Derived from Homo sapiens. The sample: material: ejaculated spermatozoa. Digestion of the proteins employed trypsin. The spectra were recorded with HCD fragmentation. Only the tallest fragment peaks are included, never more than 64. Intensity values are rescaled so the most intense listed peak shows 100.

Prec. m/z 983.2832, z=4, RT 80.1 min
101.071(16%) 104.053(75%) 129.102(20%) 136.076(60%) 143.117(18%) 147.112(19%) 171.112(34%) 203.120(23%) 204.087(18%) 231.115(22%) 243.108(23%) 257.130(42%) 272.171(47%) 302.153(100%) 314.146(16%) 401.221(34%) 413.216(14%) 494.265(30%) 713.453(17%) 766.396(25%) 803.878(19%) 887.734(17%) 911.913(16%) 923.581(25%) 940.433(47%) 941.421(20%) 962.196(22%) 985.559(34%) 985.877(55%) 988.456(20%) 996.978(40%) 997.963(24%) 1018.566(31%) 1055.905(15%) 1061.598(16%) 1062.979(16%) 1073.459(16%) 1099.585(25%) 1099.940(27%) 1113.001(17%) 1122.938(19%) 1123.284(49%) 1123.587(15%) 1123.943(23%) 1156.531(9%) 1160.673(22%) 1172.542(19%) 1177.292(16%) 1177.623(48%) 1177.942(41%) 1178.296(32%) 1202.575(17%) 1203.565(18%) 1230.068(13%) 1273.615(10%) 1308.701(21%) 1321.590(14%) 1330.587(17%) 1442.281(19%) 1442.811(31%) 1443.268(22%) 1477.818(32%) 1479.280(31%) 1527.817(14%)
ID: GLMVYANQVASDMMVSLMKTLKVHSSGKPIPASVVLK, good
Molecular formula: C174H297N45O49S4
Bond coverage: 11 of 36
Measured neutral mass: 3929.104 Da
Order not shown by the fragments: G1-L2, A6-Q8, S11-V15, S16-K28, P29-I30, P31-L36
Matched peaks: y1 = 147.112, y7 = 713.453, y9 = 923.581, y22(2+) = 1160.673, y27(2+) = 1442.281, y28(2+) = 1477.818, y28(3+) = 985.559, y29(3+) = 1018.566, y32(3+) = 1122.938, y33(3+) = 1177.292, b2 = 171.112, b3 = 302.153, b4 = 401.221, y1-H2O = 129.102, a2 = 143.117, internal-ANQ = 314.146, internal-ANQV = 413.216, immonium Q = 101.071, immonium M = 104.053, immonium Y = 136.076, y33(3+) 13C = 1177.623